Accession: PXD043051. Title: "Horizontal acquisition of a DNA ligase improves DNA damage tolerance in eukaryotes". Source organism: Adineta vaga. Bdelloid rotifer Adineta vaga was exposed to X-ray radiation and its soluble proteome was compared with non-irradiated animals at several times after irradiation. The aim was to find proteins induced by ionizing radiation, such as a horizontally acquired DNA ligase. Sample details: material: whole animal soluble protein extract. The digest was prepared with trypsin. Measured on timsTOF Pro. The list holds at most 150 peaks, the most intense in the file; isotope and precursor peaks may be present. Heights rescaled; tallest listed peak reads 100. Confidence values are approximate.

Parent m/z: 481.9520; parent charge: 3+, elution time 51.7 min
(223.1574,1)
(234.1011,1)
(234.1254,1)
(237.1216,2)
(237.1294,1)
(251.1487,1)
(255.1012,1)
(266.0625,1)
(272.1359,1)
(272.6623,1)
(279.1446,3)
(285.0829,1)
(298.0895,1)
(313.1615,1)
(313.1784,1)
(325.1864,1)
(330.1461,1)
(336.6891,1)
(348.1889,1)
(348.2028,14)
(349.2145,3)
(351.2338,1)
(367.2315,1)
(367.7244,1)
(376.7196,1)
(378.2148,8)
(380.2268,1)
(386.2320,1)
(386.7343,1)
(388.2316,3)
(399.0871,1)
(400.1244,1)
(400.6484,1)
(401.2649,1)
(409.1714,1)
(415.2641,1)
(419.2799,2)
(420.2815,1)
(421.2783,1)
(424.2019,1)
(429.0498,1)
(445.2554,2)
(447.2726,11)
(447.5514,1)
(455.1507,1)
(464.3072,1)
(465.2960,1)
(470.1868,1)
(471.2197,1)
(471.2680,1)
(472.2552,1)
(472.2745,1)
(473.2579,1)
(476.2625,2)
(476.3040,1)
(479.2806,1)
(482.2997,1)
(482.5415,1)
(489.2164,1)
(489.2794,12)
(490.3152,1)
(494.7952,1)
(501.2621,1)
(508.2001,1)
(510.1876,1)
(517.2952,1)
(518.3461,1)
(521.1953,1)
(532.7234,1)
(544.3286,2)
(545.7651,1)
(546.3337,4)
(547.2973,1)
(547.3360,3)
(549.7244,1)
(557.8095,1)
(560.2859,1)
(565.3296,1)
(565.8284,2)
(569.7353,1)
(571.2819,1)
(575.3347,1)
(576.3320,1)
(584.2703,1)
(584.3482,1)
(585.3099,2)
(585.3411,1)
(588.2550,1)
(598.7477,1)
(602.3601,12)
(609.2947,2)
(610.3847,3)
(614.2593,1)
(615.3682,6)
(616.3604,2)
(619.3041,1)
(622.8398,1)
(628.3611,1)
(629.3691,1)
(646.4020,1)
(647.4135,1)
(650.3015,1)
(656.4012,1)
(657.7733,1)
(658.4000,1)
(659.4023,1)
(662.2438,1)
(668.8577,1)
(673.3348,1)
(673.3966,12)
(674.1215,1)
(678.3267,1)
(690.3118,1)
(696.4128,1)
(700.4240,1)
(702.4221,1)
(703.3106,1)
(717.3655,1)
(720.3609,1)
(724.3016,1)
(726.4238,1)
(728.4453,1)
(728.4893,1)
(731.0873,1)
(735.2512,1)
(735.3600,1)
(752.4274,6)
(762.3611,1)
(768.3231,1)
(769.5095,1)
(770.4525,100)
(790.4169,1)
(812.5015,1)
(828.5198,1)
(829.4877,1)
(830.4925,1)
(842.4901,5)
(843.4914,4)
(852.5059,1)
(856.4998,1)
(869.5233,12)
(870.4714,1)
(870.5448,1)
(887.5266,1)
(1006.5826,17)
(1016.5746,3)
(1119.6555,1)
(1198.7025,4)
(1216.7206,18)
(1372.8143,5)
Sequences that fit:
1) AGVPIHVPALTVNR, near certain, 99%
Modifications: none
Formula: C65H110N20O17
Monoisotopic mass: 1442.8358 Da
Mass error: -1.1 ppm
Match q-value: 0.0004
From protein: 3-ketoacyl-CoA thiolase, mitochondrial (EDS130_LOCUS19414, A0A814N887)
Neutral mass: 1442.834 Da
Explained peaks: 770.4525: y7, 1216.7206: y11, 1006.5826: y9, 348.2028: int PIH, 489.2794: y4, 869.5233: y8, 673.3966: y6, 602.3601: y5, 447.2726: int VPIH, 1372.8143: y13, 842.4901: b9, 843.4914: b9 M+1, 1198.7025: y11-H2O, 388.2316: y3, 547.3360: a6, 544.3286: int PIHVP, 482.2997: int PALTV, 472.2552: y4-NH3, 584.3482: y5-H2O, 325.1864: b4, 471.2680: y4-H2O, 658.4000: y12^2, 251.1487: int IH, 386.2320: b8^2, 272.1359: y2-NH3, 575.3347: b6, 585.3411: y5-NH3, 386.7343: b8^2 M+1, 223.1574: int IH-CO, 473.2579: y4-NH3 M+1, 472.2745: y4-H2O M+1